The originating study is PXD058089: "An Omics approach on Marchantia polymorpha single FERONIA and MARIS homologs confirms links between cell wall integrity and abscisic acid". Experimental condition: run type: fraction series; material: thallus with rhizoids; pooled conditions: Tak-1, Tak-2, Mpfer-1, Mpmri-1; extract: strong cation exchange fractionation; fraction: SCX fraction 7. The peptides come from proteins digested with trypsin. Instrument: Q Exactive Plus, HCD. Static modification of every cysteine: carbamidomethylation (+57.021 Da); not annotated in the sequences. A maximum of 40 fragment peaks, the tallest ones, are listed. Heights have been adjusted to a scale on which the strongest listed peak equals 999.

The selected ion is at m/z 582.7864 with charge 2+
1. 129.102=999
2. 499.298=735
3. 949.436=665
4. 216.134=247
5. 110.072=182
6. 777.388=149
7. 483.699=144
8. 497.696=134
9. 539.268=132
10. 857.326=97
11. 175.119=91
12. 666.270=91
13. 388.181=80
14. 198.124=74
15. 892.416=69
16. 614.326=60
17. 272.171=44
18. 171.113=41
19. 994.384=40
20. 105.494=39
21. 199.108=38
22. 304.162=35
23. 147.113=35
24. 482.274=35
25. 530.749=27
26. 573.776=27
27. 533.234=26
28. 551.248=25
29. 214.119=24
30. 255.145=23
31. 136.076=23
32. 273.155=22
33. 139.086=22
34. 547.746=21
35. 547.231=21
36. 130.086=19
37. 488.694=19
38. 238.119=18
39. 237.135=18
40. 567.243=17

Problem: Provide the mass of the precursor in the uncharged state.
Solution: 1163.558 Da = 2 × (m/z − 1.00728).

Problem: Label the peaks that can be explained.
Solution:
y1 +R: 175.12
y4 +PNI: 499.30
y5 +D: 614.33
y6 +Y: 777.39
y7 +D: 892.42
y8 +G: 949.44
y9++ +K: 539.27
b2 +SK: 216.13
b3 +G: 273.16
b4 +D: 388.18
b5 +Y: 551.25
b6 +D: 666.27
y4-NH3: 482.27
b2-H2O: 198.12
b2-NH3: 199.11
b3-H2O: 255.15
b5-H2O: 533.23
precursor-H2O++: 573.78
Y immonium: 136.08

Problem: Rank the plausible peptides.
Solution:
1. SKGDYDPNIR (0.99)

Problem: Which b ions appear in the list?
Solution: b2, b3, b4, b5 and b6.

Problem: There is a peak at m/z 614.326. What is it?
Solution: That's y5 at m/z 614.326, in other words the last 5 residues (DPNIR), charge 1+.